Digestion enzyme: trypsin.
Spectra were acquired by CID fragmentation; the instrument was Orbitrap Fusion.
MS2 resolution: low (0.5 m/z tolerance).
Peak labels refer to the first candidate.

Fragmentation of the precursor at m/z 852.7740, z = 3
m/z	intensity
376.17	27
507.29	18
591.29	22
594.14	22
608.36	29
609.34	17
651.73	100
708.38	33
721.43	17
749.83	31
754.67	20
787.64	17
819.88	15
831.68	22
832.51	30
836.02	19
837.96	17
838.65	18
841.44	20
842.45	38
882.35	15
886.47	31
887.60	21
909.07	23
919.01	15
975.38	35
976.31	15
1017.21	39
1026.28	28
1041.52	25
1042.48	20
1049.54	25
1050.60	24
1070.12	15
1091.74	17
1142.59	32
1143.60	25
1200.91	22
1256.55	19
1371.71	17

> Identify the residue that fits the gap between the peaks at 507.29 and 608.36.
The gap comes to 101.07. The residue that fits is threonine (T), residue mass 101.05.

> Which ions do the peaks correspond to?
b9^2+ = 651.73, b14^2+ = 975.38, b10^2+ = 708.38, y7 = 1142.59, b6 = 886.47, y3 = 608.36, y1 = 376.17, b7 = 1049.54, y7 13C = 1143.60, y6 = 1041.52, b8^2+ = 594.14, b3 = 591.29, b6 13C = 887.60, y10^2+ = 754.67, y6 13C = 1042.48, y11^2+ = 836.02, y2 = 507.29, b12^2+ = 838.65, y4 = 721.43

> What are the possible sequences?
[+229.1629]-DFVPVVYHDLTC[+57.0215]C[+57.0215]LTMK[+229.1629] [0.99]